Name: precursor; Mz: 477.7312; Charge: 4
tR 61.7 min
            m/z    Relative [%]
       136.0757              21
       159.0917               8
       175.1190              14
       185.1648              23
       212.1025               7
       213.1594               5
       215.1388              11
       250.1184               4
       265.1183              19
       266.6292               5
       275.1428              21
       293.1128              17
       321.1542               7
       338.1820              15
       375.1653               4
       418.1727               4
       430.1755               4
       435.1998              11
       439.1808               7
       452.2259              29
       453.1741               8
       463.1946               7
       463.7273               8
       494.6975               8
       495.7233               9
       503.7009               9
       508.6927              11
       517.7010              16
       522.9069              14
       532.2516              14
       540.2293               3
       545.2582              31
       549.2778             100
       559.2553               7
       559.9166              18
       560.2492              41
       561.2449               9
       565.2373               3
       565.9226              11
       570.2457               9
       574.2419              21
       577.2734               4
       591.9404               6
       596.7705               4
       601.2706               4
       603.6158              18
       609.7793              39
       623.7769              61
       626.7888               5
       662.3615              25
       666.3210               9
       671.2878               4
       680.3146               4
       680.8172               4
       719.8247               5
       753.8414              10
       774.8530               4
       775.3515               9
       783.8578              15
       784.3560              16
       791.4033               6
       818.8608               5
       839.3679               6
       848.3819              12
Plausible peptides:
1) VLEGAWIFYELPNYR, carrying a calcium ion in place of two protons (+37.947 Da) at an undetermined site	0.90
Taxon: Bos taurus
Observed mass: 1906.896 Da
Marked peaks:
ion	m/z
y1	175.1190
y2	338.1820
y3	452.2259
y4	549.2778
y4^2	275.1428
y5	662.3615
y8^2	570.2457
y9^2	626.7888
y10^2	719.8247
y12^2	783.8578
y13^2	848.3819
b2	213.1594
y2-17	321.1542
y3-17	435.1998
y4-17	532.2516
y4-17^2	266.6292
y8-18^2	561.2449
y12-18^2	774.8530
y13-18^2	839.3679
a2	185.1648
int(PN)	212.1025
int(PNY)	375.1653
immonium Y	136.0757
immonium W	159.0917
y12^2 iso1	784.3560

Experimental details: The biological source of the sample is Bos taurus. Digest: trypsin. Tandem mass spectra were obtained on Q Exactive Plus by means of HCD fragmentation.